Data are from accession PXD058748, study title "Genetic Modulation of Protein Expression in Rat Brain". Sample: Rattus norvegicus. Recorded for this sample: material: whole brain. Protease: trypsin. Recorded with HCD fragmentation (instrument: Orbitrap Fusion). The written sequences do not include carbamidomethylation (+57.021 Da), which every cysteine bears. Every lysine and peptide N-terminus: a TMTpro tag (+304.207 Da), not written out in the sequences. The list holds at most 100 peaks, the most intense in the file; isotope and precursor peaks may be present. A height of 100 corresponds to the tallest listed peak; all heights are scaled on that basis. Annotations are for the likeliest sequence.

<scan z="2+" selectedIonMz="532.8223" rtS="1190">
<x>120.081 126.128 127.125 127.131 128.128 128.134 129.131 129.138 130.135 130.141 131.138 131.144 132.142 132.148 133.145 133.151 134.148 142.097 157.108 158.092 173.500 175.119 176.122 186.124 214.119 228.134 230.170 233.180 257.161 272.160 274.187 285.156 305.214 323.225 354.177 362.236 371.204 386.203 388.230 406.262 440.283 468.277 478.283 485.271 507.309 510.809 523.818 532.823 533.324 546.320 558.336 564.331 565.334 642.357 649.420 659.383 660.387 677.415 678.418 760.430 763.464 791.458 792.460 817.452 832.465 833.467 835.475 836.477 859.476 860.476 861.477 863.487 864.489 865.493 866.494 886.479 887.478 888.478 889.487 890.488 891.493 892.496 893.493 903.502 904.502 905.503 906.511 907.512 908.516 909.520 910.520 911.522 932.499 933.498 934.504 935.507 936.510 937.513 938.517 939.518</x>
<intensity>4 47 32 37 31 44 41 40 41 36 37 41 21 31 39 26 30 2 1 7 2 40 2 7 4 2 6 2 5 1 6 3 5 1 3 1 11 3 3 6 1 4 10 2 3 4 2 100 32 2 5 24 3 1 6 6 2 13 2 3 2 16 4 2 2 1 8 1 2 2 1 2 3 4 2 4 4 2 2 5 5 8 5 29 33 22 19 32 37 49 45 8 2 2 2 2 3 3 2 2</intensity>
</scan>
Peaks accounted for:
175.119,y1 +R
274.187,y2 +V
388.230,y3 +N
558.336,y5 +GI
659.383,y6 +T
406.262,b1 +T
507.309,b2 +T
564.331,b3 +G
677.415,b4 +I
791.458,b5 +N
157.108,y1-18
158.092,y1-17
257.161,y2-17
371.204,y3-17
642.357,y6-17
546.320,b3-18
649.420,a4
763.464,a5
523.818,prec-18(2+)
532.823,prec(2+)
272.160,int TGI
285.156,int GIN
386.203,int TGIN
305.214,whole tag
126.128,reporter ion
127.125,reporter ion
127.131,reporter ion
128.128,reporter ion
128.134,reporter ion
129.131,reporter ion
129.138,reporter ion
130.135,reporter ion
130.141,reporter ion
131.138,reporter ion
131.144,reporter ion
132.142,reporter ion
132.148,reporter ion
133.145,reporter ion
133.151,reporter ion
134.148,reporter ion
176.122,y1+i
533.324,prec(2+)+i
565.334,b3+i
660.387,y6+i
678.418,b4+i
792.460,b5+i
Candidate peptides:
1. TTGINVR, confident
Calculated mass: 1063.6310 Da; Precursor mass error: -0.9 ppm; Share of listed intensity explained: 68%; Residues whose order the peaks leave open: none